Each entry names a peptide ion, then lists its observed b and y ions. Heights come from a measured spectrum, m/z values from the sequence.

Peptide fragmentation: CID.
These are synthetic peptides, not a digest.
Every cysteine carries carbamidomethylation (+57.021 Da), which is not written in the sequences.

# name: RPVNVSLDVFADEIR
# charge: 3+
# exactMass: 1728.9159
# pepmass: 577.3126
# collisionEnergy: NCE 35
mz	RelativeIntensity (%)	label
175.119	4	y1
177.118	1	b3++
234.140	1	b4++
254.161	1	b2
288.203	8	y2
302.158	1	y5++
327.190	4	b6++
353.230	1	b3
375.693	22	y6++
383.732	4	b7++
417.246	6	y3
425.227	6	y7++
441.246	28	b8++
467.272	3	b4
482.740	9	y8++
490.780	100	b9++
532.273	45	y4
539.282	8	y9++
564.314	71	b10++
566.341	32	b5
582.798	1	y10++
599.833	50	b11++
603.310	44	y5
632.333	2	y11++
653.373	7	b6
657.346	11	b12++
689.354	1	y12++
721.867	9	b13++
738.888	1	y13++
750.378	68	y6
766.457	7	b7
778.409	38	b14++
787.415	1	y14++
849.446	5	y7
881.484	17	b8
964.473	7	y8
980.552	14	b9
1077.557	1	y9
1127.621	1	b10
1164.589	1	y10

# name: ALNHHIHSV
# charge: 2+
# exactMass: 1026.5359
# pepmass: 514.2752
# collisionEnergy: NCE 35
mz	RelativeIntensity (%)	label
185.128	3	b2
205.118	8	y2
228.134	1	y4++
287.148	1	b5++
296.664	1	y5++
299.171	1	b3
342.177	30	y3
343.690	1	b6++
365.193	4	y6++
412.220	100	b7++
422.215	33	y7++
436.230	13	b4
455.736	57	b8++
478.757	7	y8++
573.289	18	b5
592.320	20	y5
686.373	42	b6
729.379	11	y6
823.432	17	b7
843.422	8	y7
910.464	1	b8
956.506	1	y8

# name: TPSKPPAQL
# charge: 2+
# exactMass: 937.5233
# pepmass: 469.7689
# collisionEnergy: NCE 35
mz	RelativeIntensity (%)	label
132.102	1	y1
199.108	27	b2
256.147	1	b5++
260.160	4	y2
286.140	2	b3
327.203	1	y6++
331.198	1	y3
340.192	2	b7++
370.719	2	y7++
404.222	55	b8++
414.235	16	b4
419.245	100	y8++
428.250	1	y4
511.287	1	b5
525.303	34	y5
608.340	1	b6
653.398	7	y6
679.377	15	b7
740.430	50	y7
807.436	12	b8
837.483	3	y8

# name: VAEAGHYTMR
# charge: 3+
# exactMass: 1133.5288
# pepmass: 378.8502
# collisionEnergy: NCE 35
mz	RelativeIntensity (%)	label
171.113	11	b2
175.119	1	y1
204.107	1	y3++
283.140	1	b6++
285.639	1	y4++
300.155	1	b3
306.159	1	y2
354.168	1	y5++
364.672	1	b7++
371.193	1	b4
382.679	1	y6++
407.207	1	y3
415.196	1	b8++
418.198	14	y7++
480.716	1	b9++
482.719	100	y8++
518.237	63	y9++
565.273	1	b6
570.270	2	y4
707.329	1	y5
728.336	1	b7
764.351	1	y6
829.384	1	b8
835.388	1	y7

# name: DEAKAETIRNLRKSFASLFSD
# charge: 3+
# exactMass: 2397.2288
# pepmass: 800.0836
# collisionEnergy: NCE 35
mz	RelativeIntensity (%)	label
245.077	5	b2
258.127	1	b5++
316.114	3	b3
322.648	1	b6++
368.145	6	y3
373.172	1	b7++
444.209	2	b4
481.229	1	y4
501.251	1	y9++
507.764	2	b9++
515.246	4	b5
564.786	1	b10++
568.261	1	y5
579.301	1	y10++
639.298	7	y6
644.289	6	b6
692.865	2	y12++
699.378	6	b12++
745.336	2	b7
763.426	12	b13++
786.367	4	y7
827.457	2	y14++
873.399	2	y8
877.981	11	y15++
880.476	6	b15++
915.995	21	b16++
942.502	20	y16++
959.511	12	b17++
978.021	32	y17++
1001.494	6	y9
1014.521	2	b9
1016.053	100	b18++
1042.068	18	y18++
1077.587	21	y19++
1089.587	98	b19++
1128.564	2	b10
1142.108	1	y20++
1157.595	1	y10
1241.648	1	b11
1270.679	1	y11
1384.722	1	y12
1397.750	1	b12
1612.877	1	b14

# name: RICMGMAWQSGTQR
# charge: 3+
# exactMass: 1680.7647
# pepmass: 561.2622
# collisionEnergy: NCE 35
mz	RelativeIntensity (%)	label
175.119	13	y1
215.615	3	b3++
231.127	2	y4++
270.192	2	b2
281.135	1	b4++
303.178	19	y2
338.672	5	y6++
375.166	7	b6++
404.225	15	y3
410.685	20	b7++
430.223	9	b3
431.712	18	y7++
461.247	52	y4
467.230	16	y8++
503.725	100	b8++
532.751	16	y9++
548.279	85	y5
561.261	1	y10++
561.264	1	b4
567.754	15	b9++
611.270	70	b10++
618.285	12	b5
639.781	10	b11++
676.337	36	y6
690.305	9	b12++
749.326	28	b6
754.334	15	b13++
763.339	3	y13++
820.363	67	b7
862.417	14	y7
933.454	4	y8
1006.442	11	b8
1121.516	1	y10
1134.500	1	b9

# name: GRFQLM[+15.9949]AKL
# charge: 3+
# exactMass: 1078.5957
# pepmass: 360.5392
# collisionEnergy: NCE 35
mz	RelativeIntensity (%)	label
132.102	9	y1
166.121	2	y3++
181.103	1	b3++
214.130	7	b2
239.638	17	y4++
245.132	14	b4++
260.197	4	y2
296.180	36	y5++
301.674	35	b5++
331.234	54	y3
360.210	1	y6++
361.198	1	b3
375.192	37	b6++
410.710	4	b7++
433.744	5	y7++
474.758	28	b8++
478.269	100	y4
489.257	37	b4
591.353	18	y5
602.341	8	b5
719.412	1	y6
749.376	2	b6
820.413	4	b7

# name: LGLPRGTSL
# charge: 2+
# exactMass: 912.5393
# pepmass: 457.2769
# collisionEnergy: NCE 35
mz	RelativeIntensity (%)	label
132.102	1	y1
171.113	6	b2
219.134	6	y2
267.156	1	y5++
269.179	1	b5++
284.197	20	b3
315.682	6	y6++
320.182	1	y3
348.214	1	b7++
372.224	29	y7++
381.250	1	b4
391.730	5	b8++
400.735	7	y8++
533.304	2	y5
537.351	2	b5
594.372	1	b6
630.357	100	y6
695.420	8	b7
743.441	7	y7
782.452	7	b8
800.462	11	y8